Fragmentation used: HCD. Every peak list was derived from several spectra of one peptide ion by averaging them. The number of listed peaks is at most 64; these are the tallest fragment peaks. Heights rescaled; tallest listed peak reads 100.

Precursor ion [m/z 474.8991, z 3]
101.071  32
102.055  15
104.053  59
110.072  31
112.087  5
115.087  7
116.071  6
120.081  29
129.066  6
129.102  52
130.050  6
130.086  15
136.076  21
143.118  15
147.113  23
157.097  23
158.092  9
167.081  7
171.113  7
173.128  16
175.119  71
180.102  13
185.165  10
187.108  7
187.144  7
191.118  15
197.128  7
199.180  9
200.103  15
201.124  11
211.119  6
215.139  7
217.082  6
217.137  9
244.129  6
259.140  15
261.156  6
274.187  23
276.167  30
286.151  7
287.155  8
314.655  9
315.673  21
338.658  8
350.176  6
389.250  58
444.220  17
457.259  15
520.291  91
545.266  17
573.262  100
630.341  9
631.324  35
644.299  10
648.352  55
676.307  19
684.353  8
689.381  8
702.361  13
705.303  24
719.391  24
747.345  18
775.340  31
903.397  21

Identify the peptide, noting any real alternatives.
1. ARSEEMAQMITR, confident

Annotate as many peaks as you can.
{"imm(Q)": 101.07, "imm(E)": 102.06, "imm(M)": 104.05, "imm(R-NH3)": 112.09, "b3(2+)": 158.09, "y1": 175.12, "internal IT-CO": 187.14, "internal IT-H2O": 197.13, "internal AQ": 200.10, "b2-NH3": 211.12, "internal IT": 215.14, "internal SE": 217.08, "y2-NH3": 259.14, "y2": 276.17, "y5-H2O(2+)": 315.67, "y3": 389.25, "b4": 444.22, "y4": 520.29, "a5": 545.27, "b5": 573.26, "y5-H2O": 630.34, "y5-NH3": 631.32, "y5": 648.35, "y6-NH3": 702.36, "y6": 719.39, "a7": 747.35, "b7": 775.34, "b8": 903.40}